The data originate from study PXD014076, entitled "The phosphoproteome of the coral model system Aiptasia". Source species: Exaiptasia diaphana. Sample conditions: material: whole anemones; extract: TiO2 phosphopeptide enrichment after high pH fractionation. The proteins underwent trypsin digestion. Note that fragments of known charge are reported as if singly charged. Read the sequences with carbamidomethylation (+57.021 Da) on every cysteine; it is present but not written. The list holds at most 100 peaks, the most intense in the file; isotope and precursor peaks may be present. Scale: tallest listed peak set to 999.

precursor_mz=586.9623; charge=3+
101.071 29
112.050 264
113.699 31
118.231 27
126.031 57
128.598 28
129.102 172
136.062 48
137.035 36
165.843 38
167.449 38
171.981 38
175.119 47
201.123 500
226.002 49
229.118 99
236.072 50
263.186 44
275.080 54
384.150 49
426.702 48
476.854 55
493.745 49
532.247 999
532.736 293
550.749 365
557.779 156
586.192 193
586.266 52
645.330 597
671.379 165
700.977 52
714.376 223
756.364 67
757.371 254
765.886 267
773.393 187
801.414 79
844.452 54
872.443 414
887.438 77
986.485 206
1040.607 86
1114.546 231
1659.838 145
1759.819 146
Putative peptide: DISRLESANQINNER
How sure: firm, 99%
Molecular formula: C70H119N25O28
Monoisotopic mass: 1757.8656 Da
Explained intensity: 63%
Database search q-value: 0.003
Protein: Uncharacterized protein (A0A913WWD4)
Protein positions: 1619-1633
Order not fixed by the main ion series: D1-I2, S3-E6, N12-E14
Peak identities: 101.071 (imm Q) | 175.119 (y1) | 201.123 (a2) | 229.118 (b2) | 493.745 (b9²⁺) | 532.247 (y4) | 557.779 (b10²⁺) | 645.330 (y5) | 714.376 (b6) | 756.364 (y6-NH3) | 757.371 (y13-NH3²⁺) | 765.886 (y13²⁺) | 773.393 (y6) | 801.414 (b7) | 844.452 (a8) | 872.443 (b8) | 887.438 (y7) | 986.485 (b9) | 1114.546 (b10)